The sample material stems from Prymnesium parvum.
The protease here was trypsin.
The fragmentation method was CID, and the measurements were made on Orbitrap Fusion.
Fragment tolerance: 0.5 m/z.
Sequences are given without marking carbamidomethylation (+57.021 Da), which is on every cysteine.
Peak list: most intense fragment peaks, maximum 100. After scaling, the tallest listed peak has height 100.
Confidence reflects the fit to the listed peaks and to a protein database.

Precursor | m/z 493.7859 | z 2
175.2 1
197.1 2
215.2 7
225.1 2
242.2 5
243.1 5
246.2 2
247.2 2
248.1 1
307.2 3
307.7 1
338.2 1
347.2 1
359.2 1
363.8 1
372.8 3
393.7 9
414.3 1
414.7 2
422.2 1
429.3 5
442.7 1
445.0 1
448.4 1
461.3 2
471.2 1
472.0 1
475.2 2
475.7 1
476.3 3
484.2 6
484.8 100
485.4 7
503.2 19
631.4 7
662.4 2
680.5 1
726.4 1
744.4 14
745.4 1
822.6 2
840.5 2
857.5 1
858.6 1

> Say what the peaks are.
{"a_2": 215.2, "y_2": 307.2, "y_6++": 372.8, "y_7++": 429.3, "b_4": 484.2, "precursor-H2O++": 484.8, "y_4": 503.2, "y_5": 631.4, "b_6-H2O": 662.4, "y_6": 744.4, "y_6 isotope": 745.4}

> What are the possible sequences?
EILKPVCK 99%

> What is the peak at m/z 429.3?
m/z 429.3 corresponds to y_7++, i.e. the last 7 residues (ILKPVCK), charge 2+.

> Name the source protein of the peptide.
TauD/TfdA-like domain-containing protein (AB1Y20_009314, A0AB34K0D8), residues 257 to 264.

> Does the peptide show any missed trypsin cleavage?
No.